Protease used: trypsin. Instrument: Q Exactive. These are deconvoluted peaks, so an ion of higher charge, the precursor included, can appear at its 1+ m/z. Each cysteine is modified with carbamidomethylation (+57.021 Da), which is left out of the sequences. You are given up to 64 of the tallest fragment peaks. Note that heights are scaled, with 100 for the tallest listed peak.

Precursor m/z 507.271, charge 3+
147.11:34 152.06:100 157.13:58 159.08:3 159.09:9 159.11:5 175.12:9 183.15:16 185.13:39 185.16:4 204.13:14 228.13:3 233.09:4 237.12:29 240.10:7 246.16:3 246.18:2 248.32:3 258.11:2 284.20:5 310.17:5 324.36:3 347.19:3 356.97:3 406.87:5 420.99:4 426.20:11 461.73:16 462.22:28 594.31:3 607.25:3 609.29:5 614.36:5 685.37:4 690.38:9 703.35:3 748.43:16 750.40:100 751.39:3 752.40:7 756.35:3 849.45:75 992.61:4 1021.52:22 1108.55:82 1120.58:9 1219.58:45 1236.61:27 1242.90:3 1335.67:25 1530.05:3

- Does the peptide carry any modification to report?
  Yes. To report: deamidation on N8.

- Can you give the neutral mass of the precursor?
  Take the m/z, subtract 1.00728, multiply what remains by 3, and you get 1518.791 Da.

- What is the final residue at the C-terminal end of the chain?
  R, that is, arginine.

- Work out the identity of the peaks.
    175.12 y1 +R
  347.19 y6^2+
  750.40 y7 +G
  461.73 y9^2+ +GN[Deamidated]
  1021.52 y10 +V
  1108.55 y11 +S
  1236.61 y12 +Q
  1335.67 y13 +V
  185.13 b2 +AL
  284.20 b3 +V
  1219.58 y12-NH3
  157.13 a2
  159.08 internal-AS
  228.13 internal-VQ

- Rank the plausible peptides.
  ALVQSVGN[Deamidated]GASGRFR, probability 98%